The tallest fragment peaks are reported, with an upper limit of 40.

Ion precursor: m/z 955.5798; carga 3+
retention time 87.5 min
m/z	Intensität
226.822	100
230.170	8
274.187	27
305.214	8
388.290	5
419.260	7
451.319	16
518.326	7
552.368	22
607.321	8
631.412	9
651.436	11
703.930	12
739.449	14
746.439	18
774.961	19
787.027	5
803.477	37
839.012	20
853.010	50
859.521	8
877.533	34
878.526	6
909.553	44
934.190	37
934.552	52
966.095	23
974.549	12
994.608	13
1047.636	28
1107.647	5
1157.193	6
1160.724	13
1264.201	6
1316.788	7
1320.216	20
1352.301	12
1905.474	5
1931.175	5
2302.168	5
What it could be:
  (+304.21)-NVLDLDK(+304.21)AAGVLLGPEVTK(+304.21) | 0.99
Elemental formula: C111[13C]21H225N25[15N]6O37
Matched intensity: 64%
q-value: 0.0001
From protein: Probable zinc proteinase (pepR, Q6MMS1)
Position in protein: 394-412
Precursor neutral mass: 2863.718 Da
Order not shown by the fragments: P15-E16
Matched peaks:
whole tag 305.214
b1 419.260
y1 451.319
b2 518.326
y2 552.368
b3 631.412
y3 651.436
b7++ 703.930
b8++ 739.449
b4 746.439
b9++ 774.961
b10++ 803.477
b11++ 853.010
b5 859.521
y5 877.533
b12++ 909.553
y6 934.552
b13++ 966.095
b6 974.549
b14++ 994.608
y7 1047.636
b16++ 1107.647
b17++ 1157.193
y8 1160.724
b13 1931.175

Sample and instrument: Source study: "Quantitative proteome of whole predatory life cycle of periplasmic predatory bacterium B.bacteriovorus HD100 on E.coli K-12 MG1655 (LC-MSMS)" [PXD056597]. Taxon: Bdellovibrio bacteriovorus HD100. Digestion protease: trypsin. The mass spectrometer used for acquisition was Orbitrap Fusion Lumos.